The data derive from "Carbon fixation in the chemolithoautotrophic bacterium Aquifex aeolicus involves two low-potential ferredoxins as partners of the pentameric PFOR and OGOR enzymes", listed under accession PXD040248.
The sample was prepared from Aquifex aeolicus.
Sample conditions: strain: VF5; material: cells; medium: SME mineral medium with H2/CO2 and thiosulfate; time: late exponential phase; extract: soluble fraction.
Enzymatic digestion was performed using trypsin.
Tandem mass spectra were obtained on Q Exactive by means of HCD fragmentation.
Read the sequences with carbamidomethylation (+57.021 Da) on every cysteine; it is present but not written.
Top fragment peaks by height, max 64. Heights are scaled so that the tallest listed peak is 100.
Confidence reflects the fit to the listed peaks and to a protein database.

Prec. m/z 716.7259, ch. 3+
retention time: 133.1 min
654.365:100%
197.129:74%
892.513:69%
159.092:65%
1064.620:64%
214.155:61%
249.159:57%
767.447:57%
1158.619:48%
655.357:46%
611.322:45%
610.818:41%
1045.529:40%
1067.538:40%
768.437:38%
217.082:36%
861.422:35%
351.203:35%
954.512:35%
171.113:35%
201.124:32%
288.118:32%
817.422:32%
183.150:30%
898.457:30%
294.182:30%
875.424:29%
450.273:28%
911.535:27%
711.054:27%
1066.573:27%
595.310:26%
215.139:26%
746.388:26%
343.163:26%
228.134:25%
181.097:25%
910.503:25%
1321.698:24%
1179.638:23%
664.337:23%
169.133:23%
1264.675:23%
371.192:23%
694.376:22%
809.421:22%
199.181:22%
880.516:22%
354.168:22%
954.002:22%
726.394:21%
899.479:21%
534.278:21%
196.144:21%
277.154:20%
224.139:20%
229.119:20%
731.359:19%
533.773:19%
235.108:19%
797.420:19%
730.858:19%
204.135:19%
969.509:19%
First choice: QIEIEVKEDPSLIGGFVFK
Confidence: 0.99
Mods: none
Chemical formula: C100H158N22O30
Explained intensity: 39%
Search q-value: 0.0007
Protein: ATP synthase subunit delta (atpH, O67527)
Protein positions: 140-158
Organism: Aquifex aeolicus
Neutral mass: 2147.156 Da
Marked peaks:
- y3++, 197.129
- a2+, 214.155
- b2-H2O+, 224.139
- internal IGG, 228.134
- y2-NH3+, 277.154
- y2+, 294.182
- b3-NH3+, 354.168
- b3+, 371.192
- b9-H2O++, 533.773
- b9-H2O++ iso1, 534.278
- b5-H2O+, 595.310
- y6+, 654.365
- b6-H2O+, 694.376
- prec-NH3+++, 711.054
- y7+, 767.447
- y14++, 768.437
- y8+, 880.516
- y17++, 954.002
- y17++ iso1, 954.512
- b8+, 969.509
- y10+, 1064.620
- b9-NH3+, 1067.538
- y11+, 1179.638